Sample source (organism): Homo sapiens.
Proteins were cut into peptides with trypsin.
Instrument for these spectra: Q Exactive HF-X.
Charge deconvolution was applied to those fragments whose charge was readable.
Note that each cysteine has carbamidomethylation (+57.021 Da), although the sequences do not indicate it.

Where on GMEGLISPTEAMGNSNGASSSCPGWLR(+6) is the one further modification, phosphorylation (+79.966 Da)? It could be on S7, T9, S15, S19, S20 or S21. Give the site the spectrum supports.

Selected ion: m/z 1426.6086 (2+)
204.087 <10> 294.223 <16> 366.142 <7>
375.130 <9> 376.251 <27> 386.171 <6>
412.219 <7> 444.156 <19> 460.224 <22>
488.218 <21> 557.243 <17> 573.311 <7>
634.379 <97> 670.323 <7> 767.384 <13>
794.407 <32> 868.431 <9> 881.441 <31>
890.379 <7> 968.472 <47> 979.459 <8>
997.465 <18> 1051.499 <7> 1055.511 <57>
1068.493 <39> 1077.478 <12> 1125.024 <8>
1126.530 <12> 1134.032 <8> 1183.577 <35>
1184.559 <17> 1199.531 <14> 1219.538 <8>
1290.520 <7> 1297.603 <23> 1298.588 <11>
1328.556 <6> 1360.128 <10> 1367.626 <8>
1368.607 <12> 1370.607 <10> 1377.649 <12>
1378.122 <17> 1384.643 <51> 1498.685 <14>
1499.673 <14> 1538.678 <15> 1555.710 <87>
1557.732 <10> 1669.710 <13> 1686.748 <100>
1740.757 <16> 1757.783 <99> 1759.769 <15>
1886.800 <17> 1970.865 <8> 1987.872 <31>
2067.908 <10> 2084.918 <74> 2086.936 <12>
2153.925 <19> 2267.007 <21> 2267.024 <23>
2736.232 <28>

For y19 at 1987.872 and y20 at 2084.918, S7 gives a match and placement on T9 gives none. The evidence from y15 at 1555.710, y16 at 1686.748 and y17 at 1757.783 fits S7 and not S15. y15 at 1555.710, y16 at 1686.748 and y17 at 1757.783 can be matched with the modification on S7, but not with it on S19. The modification sits at S7, so the peptide is GMEGLIS(ph)PTEAMGNSNGASSSCPGWLR(+6).

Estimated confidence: near certain
Ion assignments: 294.223 is y2; 375.130 is b4; 460.224 is a5; 488.218 is b5; 634.379 is y5; 670.323 is b7-H3PO4; 767.384 is b8-H3PO4; 794.407 is y6; 868.431 is b9-H3PO4; 881.441 is y7; 968.472 is y8; 997.465 is b10-H3PO4; 1055.511 is y9; 1068.493 is b11-H3PO4; 1077.478 is y21-H3PO4++; 1126.530 is y10; 1134.032 is y22-H3PO4++; 1183.577 is y11; 1199.531 is b12-H3PO4; 1297.603 is y12; 1367.626 is y13-NH3; 1370.607 is b14-H3PO4; 1384.643 is y13; 1498.685 is y14; 1538.678 is y15-NH3; 1555.710 is y15; 1669.710 is y16-NH3; 1686.748 is y16; 1740.757 is y17-NH3; 1757.783 is y17; 1886.800 is y18; 1970.865 is y19-NH3; 1987.872 is y19; 2067.908 is y20-NH3; 2084.918 is y20; 2153.925 is y21-H3PO4; 2267.024 is y22-H3PO4